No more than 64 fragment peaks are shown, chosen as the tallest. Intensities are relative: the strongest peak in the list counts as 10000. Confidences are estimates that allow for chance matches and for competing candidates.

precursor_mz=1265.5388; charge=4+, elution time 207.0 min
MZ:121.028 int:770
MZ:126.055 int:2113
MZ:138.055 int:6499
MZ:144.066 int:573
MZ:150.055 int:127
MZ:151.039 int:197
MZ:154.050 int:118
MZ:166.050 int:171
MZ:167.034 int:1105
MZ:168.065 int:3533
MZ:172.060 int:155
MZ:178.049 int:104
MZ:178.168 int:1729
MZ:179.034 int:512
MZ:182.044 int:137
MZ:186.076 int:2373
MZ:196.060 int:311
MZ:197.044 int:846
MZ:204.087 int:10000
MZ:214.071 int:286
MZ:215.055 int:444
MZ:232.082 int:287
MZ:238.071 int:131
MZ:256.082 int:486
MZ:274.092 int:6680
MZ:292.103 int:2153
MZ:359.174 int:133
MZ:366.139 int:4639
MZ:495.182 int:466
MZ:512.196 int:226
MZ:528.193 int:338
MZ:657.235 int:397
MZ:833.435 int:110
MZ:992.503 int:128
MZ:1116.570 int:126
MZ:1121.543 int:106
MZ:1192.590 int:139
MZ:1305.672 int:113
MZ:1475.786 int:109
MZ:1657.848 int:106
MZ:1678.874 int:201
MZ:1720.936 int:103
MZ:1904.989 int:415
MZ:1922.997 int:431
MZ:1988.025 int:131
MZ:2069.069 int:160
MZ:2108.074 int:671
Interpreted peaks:
1475.786	y12
359.174	b3
1116.570	b10
1657.848	b14
138.055	ox HexNAc fragment
144.066	ox HexNAc fragment
168.065	ox HexNAc-2H2O
186.076	ox HexNAc-H2O
204.087	ox HexNAc
274.092	ox NeuAc-H2O
292.103	ox NeuAc
366.139	ox HexHexNAc
512.196	ox HexHexNAcFuc
528.193	ox Hex2HexNAc
657.235	ox HexHexNAcNeuAc
1904.989	Y0
2108.074	Y1
Top candidate: LMNAPLYLAEWQNITK with an N-glycan of about 3153 Da, composition not settled, taking the precursor as the M+1 isotope peak, probability 90%
Observed mass: 5058.126 Da

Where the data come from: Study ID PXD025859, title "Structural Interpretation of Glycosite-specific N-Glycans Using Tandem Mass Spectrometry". Recorded for this sample: organism: Mus musculus; material: brain; treatment: untreated; extract: C18 desalting, MAX then HILIC glycopeptide enrichment. Protein digestion was performed with trypsin. Instrument: Orbitrap Fusion Lumos (fragmentation by HCD).